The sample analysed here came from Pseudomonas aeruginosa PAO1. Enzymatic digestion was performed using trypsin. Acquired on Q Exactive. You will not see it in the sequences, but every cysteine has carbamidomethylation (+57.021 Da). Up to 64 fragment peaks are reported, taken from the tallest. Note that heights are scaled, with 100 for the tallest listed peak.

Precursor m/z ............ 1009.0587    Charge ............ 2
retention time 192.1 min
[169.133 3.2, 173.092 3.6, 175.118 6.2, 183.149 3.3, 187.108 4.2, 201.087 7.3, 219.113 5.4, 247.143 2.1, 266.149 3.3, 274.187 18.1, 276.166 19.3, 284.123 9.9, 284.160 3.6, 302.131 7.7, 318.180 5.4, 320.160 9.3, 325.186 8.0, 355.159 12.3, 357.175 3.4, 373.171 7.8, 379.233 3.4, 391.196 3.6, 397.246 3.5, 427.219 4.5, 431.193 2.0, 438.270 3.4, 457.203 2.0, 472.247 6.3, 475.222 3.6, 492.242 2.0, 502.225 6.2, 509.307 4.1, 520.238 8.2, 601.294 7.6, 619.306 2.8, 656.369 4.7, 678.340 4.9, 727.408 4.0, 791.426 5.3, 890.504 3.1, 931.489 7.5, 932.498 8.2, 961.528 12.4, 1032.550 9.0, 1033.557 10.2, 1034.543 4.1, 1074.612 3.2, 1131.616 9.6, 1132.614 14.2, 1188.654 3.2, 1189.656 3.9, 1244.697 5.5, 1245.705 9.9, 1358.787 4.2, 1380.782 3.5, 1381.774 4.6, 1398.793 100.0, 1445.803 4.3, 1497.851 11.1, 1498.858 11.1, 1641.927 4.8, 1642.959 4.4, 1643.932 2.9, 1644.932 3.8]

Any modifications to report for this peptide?
The answer is no.

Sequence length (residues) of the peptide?
Residue count: 19.

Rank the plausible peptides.
AETAFVPLNIAVLTVSDTR
Confidence in the match: probable, 90%

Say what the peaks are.
a2 173.092, y1 175.118, b2 201.087, internal AF 219.113, internal FV 247.143, y2 276.166, b3-H2O 284.123, b3 302.131, internal AFV 318.180, internal TAF 320.160, internal PLN 325.186, b4-H2O 355.159, b4 373.171, y3 391.196, internal PLNI 438.270, a5 492.242, b5-H2O 502.225, internal PLNIA 509.307, b5 520.238, b6-H2O 601.294, b6 619.306, y6 678.340, y7 791.426, y9 961.528, y10 1074.612, y11 1188.654, y11 isotope 1189.656, y13-H2O 1380.782, y13-NH3 1381.774, y13 1398.793, y14 1497.851, y14 isotope 1498.858, y15 1644.932
Likely also present: SVTSPVSLIVTGFAPVADVR [z=2] - b2 187.108, y2 274.187, y6 656.369, y7 727.408, y10 1032.550, y11 1131.616, y12 1244.697